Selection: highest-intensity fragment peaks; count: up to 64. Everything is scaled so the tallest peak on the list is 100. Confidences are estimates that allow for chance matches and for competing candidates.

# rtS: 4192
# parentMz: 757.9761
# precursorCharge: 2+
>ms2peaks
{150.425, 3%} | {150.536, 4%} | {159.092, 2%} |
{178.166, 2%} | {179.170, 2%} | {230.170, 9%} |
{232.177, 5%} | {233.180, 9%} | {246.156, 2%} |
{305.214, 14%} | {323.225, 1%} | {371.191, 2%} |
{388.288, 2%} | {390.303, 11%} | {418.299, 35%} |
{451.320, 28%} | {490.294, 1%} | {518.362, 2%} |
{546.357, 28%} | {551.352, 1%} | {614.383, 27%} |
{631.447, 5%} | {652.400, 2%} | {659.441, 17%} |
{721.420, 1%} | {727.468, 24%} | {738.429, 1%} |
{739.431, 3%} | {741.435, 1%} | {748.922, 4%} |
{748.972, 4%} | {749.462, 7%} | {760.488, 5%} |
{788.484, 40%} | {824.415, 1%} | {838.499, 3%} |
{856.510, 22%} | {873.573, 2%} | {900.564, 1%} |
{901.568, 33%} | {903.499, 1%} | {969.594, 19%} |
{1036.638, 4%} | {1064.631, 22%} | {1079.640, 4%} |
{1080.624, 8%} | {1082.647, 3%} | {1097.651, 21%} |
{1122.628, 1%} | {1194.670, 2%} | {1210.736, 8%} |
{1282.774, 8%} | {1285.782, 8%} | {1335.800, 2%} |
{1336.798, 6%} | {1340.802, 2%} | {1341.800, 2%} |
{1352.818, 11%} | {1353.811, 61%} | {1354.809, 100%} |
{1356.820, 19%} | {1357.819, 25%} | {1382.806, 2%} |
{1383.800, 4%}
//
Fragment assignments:
451.320  y1+ +K[+304.2071]
614.383  y2+ +Y
727.468  y3+ +L
856.510  y4+ +E
969.594  y5+ +L
1097.651  y6+ +Q
418.299  b1+ +[+304.2071]-L
546.357  b2+ +Q
659.441  b3+ +L
788.484  b4+ +E
901.568  b5+ +L
1064.631  b6+ +Y
838.499  y4-H2O+
1079.640  y6-H2O+
1080.624  y6-NH3+
390.303  a1+
518.362  a2+
631.447  a3+
760.488  a4+
873.573  a5+
1036.638  a6+
748.972  precursor-H2O++
749.462  precursor-NH3++
371.191  int(QLE)
305.214  tag ion
Possible identities:
* [+304.2071]-LQLELYK[+304.2071]: 98%
Chemical formula: C59[13C]14H121N11[15N]4O18; Error: +0.7 ppm; Intensity explained: 54%; Backbone bonds with an ion: 6 of 6; Species: Mus musculus; Neutral mass: 1513.938 Da

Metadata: Organism(s): Mus musculus. Streptavidin bead enrichment of biotinylated proteins, on-bead trypsin digestion, TMTpro labelling, pooling, high-pH reversed-phase fractionation (6 or 12 fractions); nanoLC on Accucore C18 with FAIMS on Orbitrap Exploris 480 or Ascend, HCD MS2. The proteins underwent trypsin digestion. Fragmentation | HCD.